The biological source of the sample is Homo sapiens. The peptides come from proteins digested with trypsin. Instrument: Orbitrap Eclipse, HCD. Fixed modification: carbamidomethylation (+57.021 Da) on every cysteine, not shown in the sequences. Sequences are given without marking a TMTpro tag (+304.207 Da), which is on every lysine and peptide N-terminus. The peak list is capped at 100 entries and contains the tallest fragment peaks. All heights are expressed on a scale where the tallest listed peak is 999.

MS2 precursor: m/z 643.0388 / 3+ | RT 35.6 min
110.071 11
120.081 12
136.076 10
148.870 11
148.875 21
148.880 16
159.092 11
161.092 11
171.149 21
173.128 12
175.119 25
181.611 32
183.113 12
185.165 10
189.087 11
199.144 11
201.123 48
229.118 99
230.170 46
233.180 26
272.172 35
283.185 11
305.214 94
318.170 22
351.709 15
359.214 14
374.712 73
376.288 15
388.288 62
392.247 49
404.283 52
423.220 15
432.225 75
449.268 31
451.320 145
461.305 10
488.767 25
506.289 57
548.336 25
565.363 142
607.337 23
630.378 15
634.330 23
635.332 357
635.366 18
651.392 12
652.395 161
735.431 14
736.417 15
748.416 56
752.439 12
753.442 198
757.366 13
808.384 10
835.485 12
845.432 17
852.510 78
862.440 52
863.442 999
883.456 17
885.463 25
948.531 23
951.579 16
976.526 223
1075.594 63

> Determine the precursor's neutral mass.
1926.095 Da [(m/z − 1.00728) × 3].

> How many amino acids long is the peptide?
Number of residues: 13.

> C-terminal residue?
The residue is lysine (K).

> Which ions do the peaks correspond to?
161.092 int. TS-CO; 171.149 int. VV-CO; 173.128 int. VT-CO; 183.113 int. VT-H2O; 189.087 int. TS; 199.144 int. VV; 201.123 int. VT; 229.118 int. LD; 283.185 y2++; 305.214 intact tag; 392.247 b1; 449.268 b2; 451.320 y1; 506.289 b3; 548.336 y2-NH3; 565.363 y2; 607.337 a4; 635.332 b4; 635.366 y3-NH3; 652.395 y3; 735.431 y4-H2O; 736.417 y4-NH3; 748.416 b5; 753.442 y4; 835.485 y5-NH3; 845.432 b6-H2O; 852.510 y5; 863.442 b6; 948.531 a7; 951.579 y6; 976.526 b7; 1075.594 b8

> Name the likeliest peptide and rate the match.
- SGGELDIVVTSNK (prob. 99%)

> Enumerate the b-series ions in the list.
b1, b2, b3, b4, b5, b6, b7 and b8.

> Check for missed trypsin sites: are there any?
None present.

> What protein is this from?
Protein PRRC1 (PRRC1, Q96M27), residues 254 to 266.

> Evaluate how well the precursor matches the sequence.
The calculated m/z comes out at 643.0379, for an error of +1.4 ppm.